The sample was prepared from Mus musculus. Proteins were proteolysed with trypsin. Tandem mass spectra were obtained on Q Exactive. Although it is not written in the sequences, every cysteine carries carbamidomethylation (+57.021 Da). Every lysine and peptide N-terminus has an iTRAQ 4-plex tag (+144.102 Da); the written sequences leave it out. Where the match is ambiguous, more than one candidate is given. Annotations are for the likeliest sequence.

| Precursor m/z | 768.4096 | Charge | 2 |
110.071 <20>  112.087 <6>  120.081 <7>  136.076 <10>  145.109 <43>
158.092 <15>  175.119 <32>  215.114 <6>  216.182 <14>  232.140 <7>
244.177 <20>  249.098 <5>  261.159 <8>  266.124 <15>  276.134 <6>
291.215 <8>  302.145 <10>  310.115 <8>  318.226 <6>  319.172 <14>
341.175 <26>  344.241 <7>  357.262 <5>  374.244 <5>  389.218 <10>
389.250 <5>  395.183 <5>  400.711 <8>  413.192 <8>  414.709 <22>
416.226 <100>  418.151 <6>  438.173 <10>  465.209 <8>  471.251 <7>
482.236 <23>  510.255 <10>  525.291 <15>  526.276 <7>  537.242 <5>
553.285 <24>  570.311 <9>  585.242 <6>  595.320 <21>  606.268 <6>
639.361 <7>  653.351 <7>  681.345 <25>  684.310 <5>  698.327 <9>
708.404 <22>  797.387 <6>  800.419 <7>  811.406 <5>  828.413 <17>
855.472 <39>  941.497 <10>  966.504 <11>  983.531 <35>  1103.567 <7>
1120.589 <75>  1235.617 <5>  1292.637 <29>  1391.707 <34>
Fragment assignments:
m/z 416.226: b3
m/z 1120.589: y9
m/z 145.109: cleaved tag
m/z 855.472: y7
m/z 983.531: y8
m/z 175.119: y1
m/z 1292.637: y11
m/z 681.345: b5
m/z 553.285: b4
m/z 482.236: y4
m/z 414.709: b6++
m/z 708.404: y6
m/z 595.320: y5
m/z 244.177: b1
m/z 110.071: imm. H
m/z 828.413: b6
m/z 158.092: y1-NH3
m/z 266.124: internal-HQ
m/z 525.291: a4
m/z 216.182: a1
m/z 319.172: y3
m/z 966.504: y8-NH3
m/z 136.076: imm. Y
m/z 389.218: internal-QFL
m/z 438.173: internal-GDHQ
m/z 941.497: b7
m/z 302.145: y3-NH3
m/z 261.159: internal-FL
m/z 413.192: internal-HQF
m/z 465.209: y4-NH3
m/z 310.115: internal-GDH
m/z 471.251: b7++
m/z 526.276: internal-HQFL
m/z 1103.567: y9-NH3
m/z 800.419: a6
m/z 232.140: y2
m/z 120.081: imm. F
m/z 653.351: a5
m/z 276.134: internal-QF
m/z 215.114: y2-NH3
m/z 112.087: imm. R-NH3
m/z 1235.617: y10
m/z 374.244: internal-FLL
Proposed sequence: VGDHQFLLYSGR
Conf.: high, 99%
Modified residues: only the fixed ones | Chemical formula: C67[13C]3H106N19[15N]O19 | Calculated monoisotopic mass: 1534.8014 Da | Precursor mass error: +2.1 ppm | Share of listed intensity explained: 81% | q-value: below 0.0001